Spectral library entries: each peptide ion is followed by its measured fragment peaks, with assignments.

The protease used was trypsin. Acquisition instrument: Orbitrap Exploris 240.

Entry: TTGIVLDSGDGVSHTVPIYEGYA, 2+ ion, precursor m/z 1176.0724
131.082,11
136.076,39 <imm Y>
143.118,14
169.097,7
171.113,10
182.081,19
183.149,40
185.092,12 <b2-H2O>
203.103,13 <b2>
211.144,49
213.159,9
214.118,9
215.103,11
216.098,6
225.086,12
232.129,12 <a3>
239.103,22
242.113,100 <b3-H2O>
260.124,64 <b3>
265.118,38
270.181,18 <int(GIV)>
272.160,13 <int(TGI)>
282.108,6
293.113,70
299.135,42
317.145,88
327.203,8
328.186,11 <int(VLD)>
341.182,6
345.213,46 <a4>
350.135,39 <int(YEG)>
355.198,15 <b4-H2O>
368.145,11
371.228,11 <int(TGIV)>
373.208,43 <b4>
374.208,47 <int(PIY)>
385.208,9
402.235,31
412.219,13
430.229,95
436.255,7
444.282,11 <a5>
454.266,20 <b5-H2O>
472.277,17 <b5>
475.254,9
496.248,7
503.250,46 <int(PIYE)>
511.287,10
513.198,10 <int(YEGY)>
529.298,43
531.208,36
560.270,15 <int(PIYEG)>
567.353,8 <b6-H2O>
577.310,7
625.353,7
723.333,7 <int(PIYEGY)>
741.346,98
749.358,8
767.371,11
798.366,12
836.390,10
854.397,12
870.357,6
911.422,8
927.378,6
951.417,11
965.437,6
969.429,11
1026.451,10
1064.501,17
1082.512,18
1121.528,8
1139.532,14
1179.570,8
1181.582,10
1236.592,10 <y11>
1238.600,7
1335.663,11 <y12>
1392.683,15 <y13>
1410.680,10
1467.724,7
1493.726,13
1507.709,10 <y14>
1511.732,21
1554.778,6
1564.748,6
1566.775,13
1583.819,7
1592.794,20
1594.758,12
1595.739,10
1610.803,29
1651.761,8 <y16>
1709.768,9
1766.791,9 <y17>
1820.943,7
1822.849,9
1879.862,8 <y18>
1880.870,11 <y18 13C>
1921.907,6
How sure: 99%

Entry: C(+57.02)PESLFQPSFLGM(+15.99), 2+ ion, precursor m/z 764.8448
120.081,35 <imm F>
124.039,4
136.076,2
149.027,2
157.097,3 <int(PS-CO)>
159.077,62 <y2-CH4SO>
159.091,2
166.053,61 <y1>
167.082,11 <int(PS-H2O)>
181.398,31
181.408,64
185.092,9 <int(PS)>
188.038,6
201.123,2 <int(SL)>
205.064,6 <y2-H2O>
213.069,2
221.093,2
223.075,100 <y2>
227.103,9 <int(PE)>
233.165,3
235.107,3 <int(SF)>
241.064,2
258.091,6 <b2>
276.134,6 <int(FQ)>
278.113,2
286.176,2
295.141,2 <int(QPS-H2O)>
296.124,7 <int(PES-H2O)>
302.244,3
313.152,4 <int(QPS)>
314.134,5 <int(PES)>
314.151,12 <int(PSF-H2O)>
332.160,18 <int(PSF)>
336.158,25 <y3>
348.192,3 <int(SLF)>
387.134,20 <b3>
389.218,2 <int(LFQ)>
409.208,5
415.198,6
417.250,9
425.183,3
427.218,5 <int(PESL)>
431.692,3
436.165,3
439.129,4
442.205,2
443.190,3
445.244,11 <int(PSFL)>
446.171,3 <a4>
456.155,16 <b4-H2O>
474.165,12 <b4>
474.271,5
476.248,2 <int(SLFQ)>
483.227,6 <y4>
484.257,3
502.265,2 <int(PSFLG)>
504.228,2
508.219,2
514.730,2
541.244,6
546.292,4
551.228,2
552.212,4
556.276,5
559.256,9 <a5>
569.240,23 <b5-H2O>
574.288,4 <int(PESLF)>
585.302,3
587.248,18 <b5>
591.313,3
603.219,2
603.313,7 <y6-CH4SO>
649.304,3 <y6-H2O>
667.312,32 <y6>
671.285,3
680.269,2
702.347,5 <int(PESLFQ)>
703.364,3
706.322,7 <a6>
716.306,7 <b6-H2O>
719.369,3
734.317,20 <b6>
751.345,8
771.356,2
777.361,2 <y7-H2O>
834.377,3 <a7>
844.366,7 <b7-H2O>
845.352,4 <b7-NH3>
862.289,3
862.377,34 <b7>
993.396,2
1002.518,2
1028.451,9 <b9-H2O>
1046.462,3 <b9>
1054.568,2
1121.933,2
1131.565,3
1147.512,2
1175.513,3 <b10-H2O>
1193.534,4 <b10>
How sure: 99%